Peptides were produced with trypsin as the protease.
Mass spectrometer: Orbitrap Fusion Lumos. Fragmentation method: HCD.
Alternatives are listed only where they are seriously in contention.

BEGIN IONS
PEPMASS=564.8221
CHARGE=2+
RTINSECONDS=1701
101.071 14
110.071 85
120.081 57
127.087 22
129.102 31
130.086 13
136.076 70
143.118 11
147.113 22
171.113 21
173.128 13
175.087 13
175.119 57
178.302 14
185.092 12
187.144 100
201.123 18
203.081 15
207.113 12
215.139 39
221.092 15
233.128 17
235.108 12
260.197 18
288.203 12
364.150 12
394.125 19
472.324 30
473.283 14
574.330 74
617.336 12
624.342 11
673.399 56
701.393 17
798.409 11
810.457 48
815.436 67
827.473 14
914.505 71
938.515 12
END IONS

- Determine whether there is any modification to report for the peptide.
  No, none.

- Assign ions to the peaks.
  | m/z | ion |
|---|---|
| 187.144 | a2 |
| 914.505 | y8 |
| 815.436 | y7 |
| 175.119 | y1 |
| 215.139 | b2 |
| 472.324 | y4 |
| 701.393 | y6 |
| 288.203 | y2 |
| 798.409 | y7-NH3 |

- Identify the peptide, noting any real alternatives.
  TLVNNDALLR
Confidence in the match: 99%

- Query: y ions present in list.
  y1, y2, y4, y6, y7 and y8.

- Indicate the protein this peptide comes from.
  F-actin-capping protein subunit alpha (O3P69_001725, A0AAW0V3D4), residues 39 to 48.

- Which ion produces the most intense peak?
  m/z: 187.144 | Ion: a2 | Description: the first 2 residues (TL), charge 1+, minus CO